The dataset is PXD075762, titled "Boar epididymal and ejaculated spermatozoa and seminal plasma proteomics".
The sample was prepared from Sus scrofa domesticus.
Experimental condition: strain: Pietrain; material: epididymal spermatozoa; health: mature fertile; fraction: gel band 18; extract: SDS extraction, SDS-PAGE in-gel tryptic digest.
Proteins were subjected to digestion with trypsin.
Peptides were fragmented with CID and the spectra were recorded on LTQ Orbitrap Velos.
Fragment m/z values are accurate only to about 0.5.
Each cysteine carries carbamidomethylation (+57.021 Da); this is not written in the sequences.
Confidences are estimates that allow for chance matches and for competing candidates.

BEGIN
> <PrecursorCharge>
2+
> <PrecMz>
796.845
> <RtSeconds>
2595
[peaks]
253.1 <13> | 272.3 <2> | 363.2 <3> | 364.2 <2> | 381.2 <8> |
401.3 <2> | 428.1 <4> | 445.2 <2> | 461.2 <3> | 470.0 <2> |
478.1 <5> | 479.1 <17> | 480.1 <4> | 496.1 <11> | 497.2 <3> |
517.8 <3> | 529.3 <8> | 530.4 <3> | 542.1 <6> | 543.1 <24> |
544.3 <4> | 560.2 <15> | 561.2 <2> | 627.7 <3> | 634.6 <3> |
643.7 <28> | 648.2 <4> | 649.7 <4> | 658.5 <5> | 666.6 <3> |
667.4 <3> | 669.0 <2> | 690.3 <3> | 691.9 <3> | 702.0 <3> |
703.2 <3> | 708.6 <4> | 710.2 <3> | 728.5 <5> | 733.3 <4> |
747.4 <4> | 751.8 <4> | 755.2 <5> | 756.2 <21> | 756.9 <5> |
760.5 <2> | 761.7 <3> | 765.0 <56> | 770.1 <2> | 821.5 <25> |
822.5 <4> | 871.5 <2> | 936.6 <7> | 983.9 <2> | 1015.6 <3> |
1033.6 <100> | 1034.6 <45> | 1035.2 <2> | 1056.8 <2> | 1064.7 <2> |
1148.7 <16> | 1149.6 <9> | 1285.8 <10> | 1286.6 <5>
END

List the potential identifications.
- CM(+15.99)HDPDYEQLLR, probability 99%

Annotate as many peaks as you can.
401.3 is y3, 529.3 is y4, 658.5 is y5, 821.5 is y6, 936.6 is y7, 1033.6 is y8, 1148.7 is y9, 1285.8 is y10, 643.7 is y10^2, 445.2 is b3, 560.2 is b4, 1015.6 is y8-18, 542.1 is b4-18, 530.4 is y4 iso1, 561.2 is b4 iso1, 822.5 is y6 iso1, 1034.6 is y8 iso1, 1149.6 is y9 iso1, 1286.6 is y10 iso1

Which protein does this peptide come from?
Amine oxidase (IL4I1, A0A8D0TQD1), residues 45 to 56.